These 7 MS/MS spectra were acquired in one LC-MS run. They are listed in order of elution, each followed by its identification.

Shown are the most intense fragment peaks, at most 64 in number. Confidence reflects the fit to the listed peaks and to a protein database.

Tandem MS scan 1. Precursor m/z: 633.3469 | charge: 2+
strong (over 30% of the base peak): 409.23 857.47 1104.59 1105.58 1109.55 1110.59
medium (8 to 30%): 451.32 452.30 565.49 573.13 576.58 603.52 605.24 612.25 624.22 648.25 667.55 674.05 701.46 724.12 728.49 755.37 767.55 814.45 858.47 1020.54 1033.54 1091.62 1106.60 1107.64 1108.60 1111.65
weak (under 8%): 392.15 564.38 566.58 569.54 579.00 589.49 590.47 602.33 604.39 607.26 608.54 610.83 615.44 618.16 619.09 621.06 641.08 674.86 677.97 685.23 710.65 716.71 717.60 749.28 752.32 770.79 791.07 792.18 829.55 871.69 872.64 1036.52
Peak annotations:
m/z 409.23: y3
m/z 701.46: y5
m/z 814.45: y6
m/z 452.30: b1
m/z 565.49: b2
m/z 728.49: b3
m/z 857.47: b4
m/z 1020.54: b5
m/z 1091.62: b6
m/z 392.15: y3-NH3
m/z 829.55: a4
m/z 624.22: parent-H2O 2+
m/z 566.58: b2 isotope
m/z 858.47: b4 isotope
Peptide: [+304.2071]-FLYEYAR, 99%
PTMs: a TMTpro tag on the N-terminus | Molecular formula: C55[13C]7H89N11[15N]2O15 | Theoretical neutral mass: 1264.6777 Da | Organism: Homo sapiens | Specificity: one end was not made by the enzyme

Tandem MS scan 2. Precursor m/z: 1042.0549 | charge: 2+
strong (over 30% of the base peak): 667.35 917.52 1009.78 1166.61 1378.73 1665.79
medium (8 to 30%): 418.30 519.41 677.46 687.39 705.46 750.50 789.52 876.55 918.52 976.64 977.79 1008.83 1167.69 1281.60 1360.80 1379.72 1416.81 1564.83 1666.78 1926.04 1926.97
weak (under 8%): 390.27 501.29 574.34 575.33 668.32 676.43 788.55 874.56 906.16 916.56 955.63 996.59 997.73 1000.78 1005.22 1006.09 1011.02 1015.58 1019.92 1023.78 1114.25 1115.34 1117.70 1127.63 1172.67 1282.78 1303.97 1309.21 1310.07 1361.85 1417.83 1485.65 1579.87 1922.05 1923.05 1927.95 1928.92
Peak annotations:
m/z 667.35: y5
m/z 996.59: y8
m/z 1166.61: y10
m/z 1281.60: y11
m/z 1378.73: y12
m/z 1564.83: y13
m/z 1665.79: y14
m/z 418.30: b1
m/z 519.41: b2
m/z 705.46: b3
m/z 917.52: b5
m/z 1416.81: b10
m/z 1579.87: b11
m/z 501.29: b2-H2O
m/z 687.39: b3-H2O
m/z 390.27: a1
m/z 677.46: a3
m/z 668.32: y5 isotope
m/z 918.52: b5 isotope
m/z 1167.69: y10 isotope
m/z 1282.78: y11 isotope
m/z 1379.72: y12 isotope
m/z 1417.83: b10 isotope
m/z 1666.78: y14 isotope
Peptide: [+304.2071]-ITWPN[+0.9840]GLTLDYVTER, 95%
PTMs: a TMTpro tag on the N-terminus and deamidation on N5 | Molecular formula: C89[13C]7H148N20[15N]2O29 | Theoretical neutral mass: 2082.0958 Da | Organism: Homo sapiens

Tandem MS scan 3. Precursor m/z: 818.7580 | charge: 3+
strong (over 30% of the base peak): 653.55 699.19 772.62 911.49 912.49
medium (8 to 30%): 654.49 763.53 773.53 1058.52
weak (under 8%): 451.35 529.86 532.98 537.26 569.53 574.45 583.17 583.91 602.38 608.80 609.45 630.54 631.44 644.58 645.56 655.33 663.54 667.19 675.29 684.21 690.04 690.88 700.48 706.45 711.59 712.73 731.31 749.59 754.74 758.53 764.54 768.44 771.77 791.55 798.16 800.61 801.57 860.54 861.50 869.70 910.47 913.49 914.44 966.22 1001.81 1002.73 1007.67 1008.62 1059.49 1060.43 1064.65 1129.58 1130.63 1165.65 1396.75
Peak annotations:
m/z 451.35: y1
m/z 602.38: y2
m/z 911.49: y5
m/z 1058.52: y6
m/z 529.86: y6 2+
m/z 1129.58: y7
m/z 630.54: b3
m/z 860.54: b5
m/z 1007.67: b6
m/z 1064.65: b7
m/z 1165.65: b8
m/z 663.54: b9 2+
m/z 1396.75: b10
m/z 699.19: b10 2+
m/z 772.62: b11 2+
m/z 1002.73: b15 2+
m/z 574.45: b8-H2O 2+
m/z 690.04: b10-H2O 2+
m/z 763.53: b11-H2O 2+
m/z 631.44: b3 isotope
m/z 861.50: b5 isotope
m/z 912.49: y5 isotope
m/z 1008.62: b6 isotope
m/z 1059.49: y6 isotope
m/z 1130.63: y7 isotope
Peptide: [+304.2071]-IVITEFGTC[+57.0215]AFPDPC[+47.9847]K[+304.2071], 90%
PTMs: a TMTpro tag on the N-terminus, carbamidomethylation on C9, trioxidation on C15 and a TMTpro tag on K16 | Molecular formula: C97[13C]14H174N20[15N]4O33S2 | Theoretical neutral mass: 2453.2468 Da | Organism: Homo sapiens

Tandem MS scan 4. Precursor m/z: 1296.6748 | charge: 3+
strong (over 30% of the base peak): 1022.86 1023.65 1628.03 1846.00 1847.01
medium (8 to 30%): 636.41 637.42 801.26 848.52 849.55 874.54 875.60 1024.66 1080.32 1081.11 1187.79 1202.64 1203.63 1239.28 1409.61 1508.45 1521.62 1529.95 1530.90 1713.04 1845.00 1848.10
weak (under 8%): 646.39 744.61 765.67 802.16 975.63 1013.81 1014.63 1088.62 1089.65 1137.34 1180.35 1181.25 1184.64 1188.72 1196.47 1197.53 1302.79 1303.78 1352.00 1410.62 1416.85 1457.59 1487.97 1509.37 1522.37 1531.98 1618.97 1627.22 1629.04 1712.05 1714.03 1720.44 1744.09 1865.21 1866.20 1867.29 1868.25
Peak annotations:
m/z 636.41: y3
m/z 848.52: y5
m/z 1202.64: y8
m/z 744.61: y10 2+
m/z 1022.86: y16 2+
m/z 1080.32: y17 2+
m/z 1180.35: y19 2+
m/z 646.39: b3
m/z 874.54: b5
m/z 975.63: b6
m/z 1088.62: b7
m/z 1187.79: b8
m/z 1302.79: b9
m/z 1416.85: b10
m/z 1529.95: b11
m/z 1845.00: b14
m/z 1184.64: y8-H2O
m/z 1712.05: b13-H2O
m/z 1713.04: b13-NH3
m/z 637.42: y3 isotope
m/z 849.55: y5 isotope
m/z 1188.72: b8 isotope
m/z 1303.78: b9 isotope
m/z 1530.90: b11 isotope
m/z 1714.03: b13-NH3 isotope
Peptide: [+304.2071]-VLELDTLVDNLSIDPSSGDIWVGC[+57.0215]HPN[+0.9840]GQK[+304.2071], 98%
PTMs: a TMTpro tag on the N-terminus, carbamidomethylation on C24, deamidation on N27 and a TMTpro tag on K30 | Molecular formula: C158[13C]14H273N39[15N]4O56S | Theoretical neutral mass: 3886.9908 Da | Organism: Homo sapiens

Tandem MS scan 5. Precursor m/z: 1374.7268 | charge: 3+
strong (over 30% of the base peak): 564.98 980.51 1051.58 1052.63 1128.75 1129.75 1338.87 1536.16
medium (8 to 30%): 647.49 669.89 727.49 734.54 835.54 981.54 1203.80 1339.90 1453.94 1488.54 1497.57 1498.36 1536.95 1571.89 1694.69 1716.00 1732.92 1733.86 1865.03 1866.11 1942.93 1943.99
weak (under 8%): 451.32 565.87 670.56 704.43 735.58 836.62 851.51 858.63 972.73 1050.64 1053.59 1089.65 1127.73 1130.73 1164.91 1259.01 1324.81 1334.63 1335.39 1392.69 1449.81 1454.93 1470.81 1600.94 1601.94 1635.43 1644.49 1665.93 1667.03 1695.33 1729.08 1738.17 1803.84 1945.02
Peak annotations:
m/z 451.32: y1
m/z 647.49: y3
m/z 734.54: y4
m/z 835.54: y5
m/z 1128.75: y8
m/z 564.98: y8 2+
m/z 1338.87: y10
m/z 669.89: y10 2+
m/z 1453.94: y11
m/z 727.49: y11 2+
m/z 1600.94: y12
m/z 1716.00: y13
m/z 858.63: y13 2+
m/z 1943.99: y15
m/z 972.73: y15 2+
m/z 1164.91: y19 2+
m/z 1536.16: y26 2+
m/z 704.43: b4
m/z 851.51: b5
m/z 980.51: b6
m/z 1051.58: b7
m/z 1449.81: b11
m/z 1665.93: b13
m/z 1865.03: b15
m/z 1089.65: b18 2+
m/z 1203.80: b20 2+
m/z 1334.63: b22 2+
m/z 1497.57: b25 2+
m/z 1694.69: b29 2+
m/z 1738.17: b30 2+
m/z 1488.54: b25-H2O 2+
m/z 1729.08: b30-H2O 2+
m/z 735.58: y4 isotope
m/z 836.62: y5 isotope
m/z 981.54: b6 isotope
m/z 1052.63: b7 isotope
m/z 1129.75: y8 isotope
m/z 1339.90: y10 isotope
m/z 1454.93: y11 isotope
m/z 1601.94: y12 isotope
m/z 1667.03: b13 isotope
m/z 1866.11: b15 isotope
m/z 1945.02: y15 isotope
Peptide: [+304.2071]-SPSQFEAPGPFSEQASLLDLDFDPLPPVTSPVK[+304.2071] isolated at M+1, 95%; alternatively [+304.2071]-SPSQFEAPGPFSEQ[+0.9840]ASLLDLDFDPLPPVTSPVK[+304.2071], 5%
PTMs: a TMTpro tag on the N-terminus and a TMTpro tag on K33 | Molecular formula: C177[13C]14H292N38[15N]4O58 | Theoretical neutral mass: 4120.1542 Da | Organism: Homo sapiens

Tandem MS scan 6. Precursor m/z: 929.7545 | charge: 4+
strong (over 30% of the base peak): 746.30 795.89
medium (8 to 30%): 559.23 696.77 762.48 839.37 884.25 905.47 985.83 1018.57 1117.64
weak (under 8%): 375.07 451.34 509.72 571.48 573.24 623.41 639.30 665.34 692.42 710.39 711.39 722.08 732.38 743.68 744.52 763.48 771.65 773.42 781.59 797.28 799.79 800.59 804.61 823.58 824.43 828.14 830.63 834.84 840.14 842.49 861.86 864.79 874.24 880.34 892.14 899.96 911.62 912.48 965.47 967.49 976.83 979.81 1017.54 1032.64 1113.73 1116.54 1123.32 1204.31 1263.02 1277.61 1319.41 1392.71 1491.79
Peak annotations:
m/z 451.34: y1
m/z 623.41: y3
m/z 710.39: y4
m/z 823.58: y5
m/z 1491.79: y11
m/z 746.30: y11 2+
m/z 762.48: b5
m/z 1319.41: b22 2+
m/z 692.42: y4-H2O
m/z 711.39: y4 isotope
m/z 763.48: b5 isotope
Peptide: [+304.2071]-VGETAPPNAYTVTDLVEYSIVIQQLSN[+0.9840]GK[+304.2071], 85%; alternatively something else, 15%
PTMs: a TMTpro tag on the N-terminus, deamidation on N27 and a TMTpro tag on K29 | Molecular formula: C154[13C]14H269N35[15N]4O54 | Theoretical neutral mass: 3714.9853 Da | Organism: Homo sapiens

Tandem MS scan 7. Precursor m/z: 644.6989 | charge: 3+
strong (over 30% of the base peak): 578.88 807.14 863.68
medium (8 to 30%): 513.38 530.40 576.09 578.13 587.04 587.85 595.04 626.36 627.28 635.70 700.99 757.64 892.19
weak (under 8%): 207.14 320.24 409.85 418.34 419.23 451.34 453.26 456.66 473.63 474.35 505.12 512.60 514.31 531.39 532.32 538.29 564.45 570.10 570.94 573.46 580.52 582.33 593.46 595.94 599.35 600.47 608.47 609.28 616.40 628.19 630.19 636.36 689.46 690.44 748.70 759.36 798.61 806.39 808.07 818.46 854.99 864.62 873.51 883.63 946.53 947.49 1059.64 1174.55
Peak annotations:
m/z 207.14: y2
m/z 320.24: y3
m/z 873.51: y8
m/z 418.34: b1
m/z 689.46: b4
m/z 818.46: b5
m/z 946.53: b6
m/z 1059.64: b7
m/z 530.40: b7 2+
m/z 700.99: b10 2+
m/z 757.64: b11 2+
m/z 807.14: b12 2+
m/z 863.68: b13 2+
m/z 892.19: b14 2+
m/z 690.44: b4 isotope
m/z 947.49: b6 isotope
Peptide: [+304.2071]-IDGVEQLNNILVIGM, 90%
PTMs: a TMTpro tag on the N-terminus | Molecular formula: C79[13C]7H147N19[15N]2O26S | Theoretical neutral mass: 1931.0722 Da | Organism: Homo sapiens | Specificity: one end was not made by the enzyme

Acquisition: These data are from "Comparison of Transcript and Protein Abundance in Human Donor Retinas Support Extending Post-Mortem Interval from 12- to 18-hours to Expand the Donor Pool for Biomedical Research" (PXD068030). Derived from Homo sapiens. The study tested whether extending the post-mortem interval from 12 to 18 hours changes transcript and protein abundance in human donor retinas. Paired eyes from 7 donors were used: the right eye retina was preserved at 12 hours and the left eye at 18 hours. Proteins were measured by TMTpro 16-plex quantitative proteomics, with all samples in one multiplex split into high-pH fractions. The peptides come from proteins digested with trypsin. MS2 spectra: CID, acquired on Orbitrap Eclipse. Fragments were measured at unit resolution, so match them within 0.5 m/z.